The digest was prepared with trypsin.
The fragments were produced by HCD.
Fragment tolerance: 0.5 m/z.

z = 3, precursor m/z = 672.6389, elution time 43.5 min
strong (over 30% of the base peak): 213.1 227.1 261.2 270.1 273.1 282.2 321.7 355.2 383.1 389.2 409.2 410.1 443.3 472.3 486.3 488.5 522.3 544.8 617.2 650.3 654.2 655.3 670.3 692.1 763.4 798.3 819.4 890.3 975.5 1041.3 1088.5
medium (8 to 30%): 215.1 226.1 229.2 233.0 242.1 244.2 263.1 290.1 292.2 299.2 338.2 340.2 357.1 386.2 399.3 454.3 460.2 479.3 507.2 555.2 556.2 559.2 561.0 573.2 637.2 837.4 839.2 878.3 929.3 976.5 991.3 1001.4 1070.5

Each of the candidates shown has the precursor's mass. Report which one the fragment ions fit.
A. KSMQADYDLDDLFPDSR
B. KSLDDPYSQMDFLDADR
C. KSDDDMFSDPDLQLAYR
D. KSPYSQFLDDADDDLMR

C; KSDDDMFSDPDLQLAYR.

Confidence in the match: very strong
Identified fragments: 650.3: y5, 522.3: y4, 488.5: y8++, 763.4: y6, 409.2: y3, 975.5: y8, 1041.3: b9, 692.1: b6, 878.3: y7, 338.2: y2, 976.5: y8 isotope, 479.3: y8-H2O++